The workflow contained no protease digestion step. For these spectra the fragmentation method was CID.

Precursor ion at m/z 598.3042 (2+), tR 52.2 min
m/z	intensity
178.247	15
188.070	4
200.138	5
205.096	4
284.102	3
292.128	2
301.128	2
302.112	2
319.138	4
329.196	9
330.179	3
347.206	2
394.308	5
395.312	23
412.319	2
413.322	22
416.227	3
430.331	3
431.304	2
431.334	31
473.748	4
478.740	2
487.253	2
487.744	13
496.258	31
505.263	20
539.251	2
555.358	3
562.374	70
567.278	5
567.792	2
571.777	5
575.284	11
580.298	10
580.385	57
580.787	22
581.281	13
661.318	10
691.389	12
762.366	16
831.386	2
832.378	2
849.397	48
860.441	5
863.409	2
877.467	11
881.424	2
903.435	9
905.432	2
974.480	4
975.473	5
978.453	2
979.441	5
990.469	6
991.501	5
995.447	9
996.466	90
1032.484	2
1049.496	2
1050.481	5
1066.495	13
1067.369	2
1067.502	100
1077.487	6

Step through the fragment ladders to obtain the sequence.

The precursor appears at m/z 598.3042 with charge 2+; its neutral mass is 1194.594 Da.

Start at 19.018 (water plus a proton) and follow the y series from the C-terminus:
y1 205.096: +186.078 = W
y2 319.138: +114.042 = N
y4 661.318: +342.180 = a gap consistent with R + W
y5 762.366: +101.048 = T
y6 849.397: +87.031 = S
y7 996.466: +147.069 = F
y8 1067.502: +71.036 = A
Subtract the last y ion from the whole peptide (MH+): 128.10 = K

b ladder as read from the N-terminus, with a proton (1.007) as the base:
b2 200.138: +199.131 = a gap consistent with A + K
b3 347.206: +147.068 = F
b? 691.389: +344.183 = an unresolved gap
b? 877.467: +186.078 = W
b? 991.501: +114.034 = N
Delta mass, final b ion to full peptide (MH+ minus water): 186.09 = W

Joining the ladders at b 691.389 and y 661.318: 156.10 = R

The matched sequence, KAFSTRWNW, has a theoretical mass of 1194.593 Da.

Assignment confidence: 99%
Annotation:
200.138	b2
205.096	y1
301.128	y2-H2O
302.112	y2-NH3
319.138	y2
329.196	b3-H2O
330.179	b3-NH3
347.206	b3
416.227	b4-H2O
487.253	b8-H2O 2+
487.744	b8-NH3 2+
496.258	b8 2+
661.318	y4
691.389	b6
762.366	y5
831.386	y6-H2O
832.378	y6-NH3
849.397	y6
860.441	b7-NH3
877.467	b7
974.480	b8-NH3
978.453	y7-H2O
979.441	y7-NH3
991.501	b8
996.466	y7
1049.496	y8-H2O
1050.481	y8-NH3
1067.502	y8